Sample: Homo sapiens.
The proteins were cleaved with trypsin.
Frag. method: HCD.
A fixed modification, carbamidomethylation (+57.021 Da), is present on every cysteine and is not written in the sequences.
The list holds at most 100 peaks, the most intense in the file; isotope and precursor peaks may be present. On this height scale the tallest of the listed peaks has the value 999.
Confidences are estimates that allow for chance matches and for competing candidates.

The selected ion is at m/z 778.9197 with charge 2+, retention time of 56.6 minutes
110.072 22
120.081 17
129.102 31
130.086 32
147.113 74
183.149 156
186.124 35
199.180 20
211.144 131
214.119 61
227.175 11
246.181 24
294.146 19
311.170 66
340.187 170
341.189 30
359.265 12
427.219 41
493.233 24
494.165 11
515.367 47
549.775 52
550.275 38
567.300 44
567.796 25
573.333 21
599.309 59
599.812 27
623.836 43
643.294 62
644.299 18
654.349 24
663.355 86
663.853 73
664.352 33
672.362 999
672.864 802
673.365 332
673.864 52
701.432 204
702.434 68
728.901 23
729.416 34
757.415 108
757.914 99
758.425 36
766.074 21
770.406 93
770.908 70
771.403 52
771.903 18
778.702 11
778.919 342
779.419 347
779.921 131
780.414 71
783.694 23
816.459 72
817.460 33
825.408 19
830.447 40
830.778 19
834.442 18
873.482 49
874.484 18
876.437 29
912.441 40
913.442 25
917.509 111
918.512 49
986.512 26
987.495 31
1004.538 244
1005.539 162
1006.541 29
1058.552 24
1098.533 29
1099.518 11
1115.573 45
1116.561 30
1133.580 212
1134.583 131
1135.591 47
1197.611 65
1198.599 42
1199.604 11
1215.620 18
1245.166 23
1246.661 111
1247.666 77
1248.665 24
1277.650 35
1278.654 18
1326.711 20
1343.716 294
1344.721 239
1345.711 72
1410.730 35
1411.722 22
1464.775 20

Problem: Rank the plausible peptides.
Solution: [+43.0058]-GIPLESTDGERLVK [high]

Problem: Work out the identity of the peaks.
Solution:
129.102 → y1-H2O
130.086 → y1-NH3
147.113 → y1
183.149 → int. IP-CO
186.124 → a2
211.144 → int. IP
214.119 → b2
246.181 → y2
311.170 → b3
340.187 → int. PLE
341.189 → int. PLE isotope
359.265 → y3
427.219 → int. PLES
515.367 → y4
567.300 → y10 2+
623.836 → y11 2+
643.294 → int. PLESTD
644.299 → int. PLESTD isotope
663.355 → y12-H2O 2+
663.853 → y12-H2O 2+ isotope
664.352 → y12-H2O 2+ 2nd isotope
672.362 → y12 2+
672.864 → y12 2+ isotope
673.365 → y12 2+ 2nd isotope
673.864 → y12 2+ 3rd isotope
701.432 → y6
702.434 → y6 isotope
728.901 → y13 2+
770.406 → p-NH3 2+
770.908 → p-NH3 2+ isotope
771.403 → p-NH3 2+ 2nd isotope
771.903 → p-NH3 2+ 3rd isotope
778.919 → p 2+
779.419 → p 2+ isotope
779.921 → p 2+ 2nd isotope
816.459 → y7
817.460 → y7 isotope
917.509 → y8
918.512 → y8 isotope
1004.538 → y9
1005.539 → y9 isotope
1006.541 → y9 2nd isotope
1115.573 → y10-H2O
1116.561 → y10-NH3
1133.580 → y10
1134.583 → y10 isotope
1135.591 → y10 2nd isotope
1246.661 → y11
1247.666 → y11 isotope
1248.665 → y11 2nd isotope
1343.716 → y12
1344.721 → y12 isotope
1410.730 → b13
1411.722 → b13 isotope